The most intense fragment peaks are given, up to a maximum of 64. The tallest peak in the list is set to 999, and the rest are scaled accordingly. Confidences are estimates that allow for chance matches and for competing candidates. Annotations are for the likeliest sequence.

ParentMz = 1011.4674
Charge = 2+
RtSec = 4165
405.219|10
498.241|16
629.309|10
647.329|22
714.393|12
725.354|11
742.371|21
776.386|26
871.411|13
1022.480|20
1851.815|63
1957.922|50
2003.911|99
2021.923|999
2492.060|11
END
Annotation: y6 at 647.329; y7 at 776.386; y9 at 1022.480; y18 at 1851.815; b9 at 742.371; b10 at 871.411; precursor at 2021.923
Top candidate: VAGTGEGGLEEM(ox)VEELNSGK (90%)
Calculated monoisotopic mass: 2020.9259 Da; Error: -2.8 ppm; Intensity explained: 84%; Backbone bonds with an ion: 6 of 19; From protein: Drebrin-like protein (DBNL, Q9UJU6); Residues: 42-61; Protein's organism: Homo sapiens; Neutral mass: 2020.920 Da; Residues whose order the peaks leave open: V1-A2, G3-L9, M12-V13, E15-K20

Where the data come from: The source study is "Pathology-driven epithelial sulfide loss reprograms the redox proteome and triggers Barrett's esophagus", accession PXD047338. Sampled organism(s): Homo sapiens. Experimental condition: material: esophageal biopsy. The sample was digested using trypsin. The peptides were measured on timsTOF Pro 2.